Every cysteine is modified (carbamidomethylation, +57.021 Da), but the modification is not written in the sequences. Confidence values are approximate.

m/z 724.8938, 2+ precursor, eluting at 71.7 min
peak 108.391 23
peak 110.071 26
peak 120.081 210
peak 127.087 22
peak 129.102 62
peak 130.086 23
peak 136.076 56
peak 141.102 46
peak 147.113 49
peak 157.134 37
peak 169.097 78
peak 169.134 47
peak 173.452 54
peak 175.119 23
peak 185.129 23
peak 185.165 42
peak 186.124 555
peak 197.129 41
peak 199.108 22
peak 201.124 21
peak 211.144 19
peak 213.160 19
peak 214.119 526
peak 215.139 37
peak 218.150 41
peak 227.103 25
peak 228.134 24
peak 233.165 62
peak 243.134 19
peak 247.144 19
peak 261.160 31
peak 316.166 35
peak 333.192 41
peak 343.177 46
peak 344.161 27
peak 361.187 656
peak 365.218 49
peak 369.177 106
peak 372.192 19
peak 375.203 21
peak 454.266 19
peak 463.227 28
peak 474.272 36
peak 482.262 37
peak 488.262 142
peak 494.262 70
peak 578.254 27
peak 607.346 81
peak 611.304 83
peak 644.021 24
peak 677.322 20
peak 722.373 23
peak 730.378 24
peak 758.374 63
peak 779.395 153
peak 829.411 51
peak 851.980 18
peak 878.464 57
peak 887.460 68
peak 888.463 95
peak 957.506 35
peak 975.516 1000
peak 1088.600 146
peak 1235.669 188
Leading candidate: NVFLPVGDIEFAK (very strong)
Mods: none
Molecular formula: C69H105N15O19
Cleavages seen: 11 of 12
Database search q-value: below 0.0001
Protein: Uncharacterized protein (SMUL_1150, A0AA86AN00)
Location: 134-146
Protein's organism: Sulfurospirillum multivorans
Residues the ladder does not order: N1-V2
Annotation:
120.081 → immonium F
129.102 → y1-18
130.086 → y1-17
147.113 → y1
169.134 → internal PV-28
186.124 → a2
197.129 → internal PV
201.124 → y2-17
211.144 → internal LP
214.119 → b2
215.139 → internal IE-28
218.150 → y2
233.165 → internal FL-28
243.134 → internal IE
247.144 → internal VF
261.160 → internal FL
333.192 → a3
343.177 → b3-18
344.161 → b3-17
361.187 → b3
365.218 → y3
369.177 → internal PVGD
474.272 → b4
482.262 → internal PVGDI
488.262 → y9^2+
494.262 → y4
607.346 → y5
611.304 → internal PVGDIE
722.373 → y6
779.395 → y7
878.464 → y8
957.506 → y9-18
975.516 → y9
1088.600 → y10
1235.669 → y11

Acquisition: Species in the dataset: Sulfurospirillum multivorans and Sulfurospirillum cavolei NBRC 109482. Peptides were produced with trypsin as the protease. These are HCD spectra acquired on Orbitrap Fusion.